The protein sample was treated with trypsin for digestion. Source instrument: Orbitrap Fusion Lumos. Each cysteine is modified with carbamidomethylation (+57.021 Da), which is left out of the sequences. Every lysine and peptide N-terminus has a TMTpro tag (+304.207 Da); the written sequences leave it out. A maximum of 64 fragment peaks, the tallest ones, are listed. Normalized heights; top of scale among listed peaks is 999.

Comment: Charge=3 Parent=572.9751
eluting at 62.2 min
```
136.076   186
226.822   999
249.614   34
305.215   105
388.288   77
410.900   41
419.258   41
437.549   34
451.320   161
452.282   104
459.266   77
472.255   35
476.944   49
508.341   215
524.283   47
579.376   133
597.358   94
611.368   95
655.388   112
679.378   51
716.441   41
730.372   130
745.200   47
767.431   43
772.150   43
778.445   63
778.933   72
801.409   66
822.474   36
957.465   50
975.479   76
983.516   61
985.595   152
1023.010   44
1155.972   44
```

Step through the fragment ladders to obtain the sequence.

Converting the precursor at m/z 572.9751 (3+) to neutral mass gives 1715.903 Da.

We read the y series from the C-terminus, starting from water plus a proton (19.018):
y1 451.320: +432.302 = K(+304.21)
y2 508.341: +57.021 = G
y3 579.376: +71.035 = A
From: last y ion; to: whole peptide (MH+); difference: 1137.53 = a stretch that the mass alone does not identify

b series, reading in from the N-terminus, initial value a proton (1.007):
b1 452.282: +451.275 = F with the terminal +304.21
b3 730.372: +278.090 = tentatively D + Y, or F + M, or M + M(+15.99), order unknown
b4 801.409: +71.037 = A
b6 975.479: +174.070 = possibly S + S

Joining the ladders at b 975.479 and y 579.376: 163.06 = Y

Result: F<278.090>A<174.070>YAGK, incomplete where a mass is shown.

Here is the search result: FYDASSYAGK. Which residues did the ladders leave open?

278.090 Da is YD, whose residues add up to 278.090.
174.070 Da is SS, whose residues add up to 174.064.
The whole peptide comes to 1715.902 Da, against 1715.903 measured.

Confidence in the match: very high, 99%
Fragment matches: y1 451.320 | y2 508.341 | y3 579.376 | b1 452.282 | b3 730.372 | b4 801.409 | b6 975.479 | b6-18 957.465 | Y immonium 136.076 | tag ion 305.215